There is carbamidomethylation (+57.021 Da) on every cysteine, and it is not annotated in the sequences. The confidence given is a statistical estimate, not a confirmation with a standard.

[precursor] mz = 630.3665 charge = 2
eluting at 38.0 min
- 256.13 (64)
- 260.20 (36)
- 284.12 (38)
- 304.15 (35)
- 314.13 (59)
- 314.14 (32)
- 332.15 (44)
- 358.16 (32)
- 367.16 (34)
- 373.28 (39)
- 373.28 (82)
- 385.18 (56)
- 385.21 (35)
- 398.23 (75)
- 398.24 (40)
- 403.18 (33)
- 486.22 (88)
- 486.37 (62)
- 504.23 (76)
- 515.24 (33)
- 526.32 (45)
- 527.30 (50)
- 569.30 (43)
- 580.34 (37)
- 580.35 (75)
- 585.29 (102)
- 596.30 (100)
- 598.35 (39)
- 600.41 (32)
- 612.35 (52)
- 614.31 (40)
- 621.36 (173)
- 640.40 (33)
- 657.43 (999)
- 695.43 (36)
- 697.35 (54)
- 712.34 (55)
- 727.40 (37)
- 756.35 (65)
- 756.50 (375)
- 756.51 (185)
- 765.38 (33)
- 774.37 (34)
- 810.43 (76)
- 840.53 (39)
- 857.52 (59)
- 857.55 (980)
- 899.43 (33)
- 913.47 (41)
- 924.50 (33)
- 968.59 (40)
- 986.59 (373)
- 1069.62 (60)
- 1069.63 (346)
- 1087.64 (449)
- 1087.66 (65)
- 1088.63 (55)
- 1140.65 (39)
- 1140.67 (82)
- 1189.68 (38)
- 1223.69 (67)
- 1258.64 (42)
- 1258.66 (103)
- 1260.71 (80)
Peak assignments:
* 260.20 = y2 +IK
* 373.28 = y3 +L
* 486.37 = y4 +I
* 600.41 = y5 +N
* 657.43 = y6 +G
* 756.50 = y7 +V
* 857.55 = y8 +T
* 986.59 = y9 +E
* 1087.64 = y10 +T
* 403.18 = b4
* 504.23 = b5 +T
* 774.37 = b8 +VGN
* 640.40 = y6-NH3
* 840.53 = y8-NH3
* 968.59 = y9-H2O
* 1069.63 = y10-H2O
* 1140.67 = y11-H2O
* 256.13 = b3-H2O
* 385.18 = b4-H2O
* 486.22 = b5-H2O
* 585.29 = b6-H2O
* 756.35 = b8-H2O
* 621.36 = p-H2O²⁺
* 314.13 = internal TET-H2O
* 332.15 = internal TET
* 398.24 = internal GNIL
Suggested sequence: TATETVGNILIK
How sure: 0.99
Competing matches: none close
Modified residues: none
Monoisotopic mass: 1258.7133 Da
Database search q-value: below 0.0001
Measured neutral mass: 1258.718 Da
Residues whose order the peaks leave open: T1-A2, I11-K12

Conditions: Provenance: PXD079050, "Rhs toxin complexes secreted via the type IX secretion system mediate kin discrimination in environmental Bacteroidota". Organism(s): Chryseobacterium nematophagum. Experimental condition: material: culture supernatant (secreted proteins); time: overnight culture; extract: TCA precipitation. Digest: trypsin. Analysis was carried out on timsTOF HT.